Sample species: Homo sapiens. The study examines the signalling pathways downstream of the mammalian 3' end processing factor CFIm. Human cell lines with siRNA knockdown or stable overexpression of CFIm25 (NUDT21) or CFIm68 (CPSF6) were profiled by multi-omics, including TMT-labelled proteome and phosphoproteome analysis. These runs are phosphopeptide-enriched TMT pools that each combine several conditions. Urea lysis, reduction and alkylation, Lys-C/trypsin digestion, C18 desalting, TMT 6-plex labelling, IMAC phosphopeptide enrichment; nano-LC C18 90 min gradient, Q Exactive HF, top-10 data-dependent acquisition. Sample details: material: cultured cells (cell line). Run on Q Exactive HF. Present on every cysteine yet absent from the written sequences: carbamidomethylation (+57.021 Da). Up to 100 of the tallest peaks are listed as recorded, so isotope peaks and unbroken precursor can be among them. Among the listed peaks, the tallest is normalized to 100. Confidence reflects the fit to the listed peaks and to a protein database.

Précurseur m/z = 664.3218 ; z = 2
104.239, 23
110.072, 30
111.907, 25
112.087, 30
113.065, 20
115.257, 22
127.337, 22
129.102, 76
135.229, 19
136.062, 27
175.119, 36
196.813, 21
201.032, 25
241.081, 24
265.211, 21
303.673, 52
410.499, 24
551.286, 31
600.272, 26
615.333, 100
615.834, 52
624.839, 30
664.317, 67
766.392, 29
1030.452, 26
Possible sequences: no peptide assigned
Precursor neutral mass: 1326.629 Da